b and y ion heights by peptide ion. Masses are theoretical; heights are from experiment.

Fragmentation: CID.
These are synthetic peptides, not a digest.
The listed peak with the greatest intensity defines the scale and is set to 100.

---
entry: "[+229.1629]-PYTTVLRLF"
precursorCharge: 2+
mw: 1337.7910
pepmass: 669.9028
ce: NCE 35
m_z: [279.170, 435.271, 490.286, 530.821, 548.355, 587.363, 591.334, 647.424, 692.382, 748.472, 791.450, 849.519, 904.534, 1012.583]
rel: [3, 4, 9, 100, 5, 51, 10, 36, 12, 10, 33, 13, 16, 8]
assignment: ["y2", "y3", "b2", "b7++", "y4", "b8++", "b3", "y5", "b4", "y6", "b5", "y7", "b6", "y8"]

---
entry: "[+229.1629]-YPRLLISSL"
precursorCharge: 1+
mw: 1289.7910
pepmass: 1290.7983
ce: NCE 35
m_z: [393.234, 490.286, 532.334, 645.418, 646.387, 759.471, 801.519, 872.556, 898.572, 985.640, 1072.672, 1159.704]
rel: [32, 3, 1, 4, 42, 12, 4, 24, 100, 26, 26, 71]
assignment: ["b1", "b2", "y5", "y6", "b3", "b4", "y7", "b5", "y8", "b6", "b7", "b8"]

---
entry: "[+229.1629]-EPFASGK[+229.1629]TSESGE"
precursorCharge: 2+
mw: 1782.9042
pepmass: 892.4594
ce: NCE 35
m_z: [359.213, 421.157, 456.266, 508.189, 555.777, 588.345, 591.296, 603.334, 609.236, 638.869, 664.830, 674.371, 682.385, 713.357, 746.906, 761.403, 790.422, 818.425, 966.494, 1023.516, 1110.548, 1175.682, 1181.585, 1328.653, 1425.706]
rel: [40, 2, 3, 1, 2, 14, 3, 38, 3, 8, 4, 20, 11, 35, 93, 100, 42, 28, 4, 19, 22, 2, 18, 4, 86]
assignment: ["b1", "y4", "b2", "y5", "y9++", "b7++", "y10++", "b3", "y6", "b8++", "y11++", "b4", "b9++", "y12++", "b10++", "b5", "b11++", "b6", "y7", "y8", "y9", "b7", "y10", "y11", "y12"]

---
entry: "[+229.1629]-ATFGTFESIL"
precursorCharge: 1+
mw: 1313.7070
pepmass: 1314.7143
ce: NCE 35
m_z: [402.255, 549.323, 606.345, 707.393, 854.461, 913.467, 983.504, 1014.514, 1070.536, 1183.620]
rel: [3, 9, 9, 21, 24, 1, 81, 2, 100, 81]
assignment: ["b2", "b3", "b4", "b5", "b6", "y8", "b7", "y9", "b8", "b9"]

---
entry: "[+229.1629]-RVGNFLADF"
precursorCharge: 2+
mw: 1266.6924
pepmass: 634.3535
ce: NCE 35
m_z: [281.113, 328.706, 386.271, 402.240, 458.782, 494.301, 551.814, 656.404, 803.473, 916.557, 987.594, 1102.621]
rel: [2, 2, 1, 6, 13, 14, 100, 1, 2, 3, 3, 1]
assignment: ["y2", "b4++", "b1", "b5++", "b6++", "b7++", "b8++", "b4", "b5", "b6", "b7", "b8"]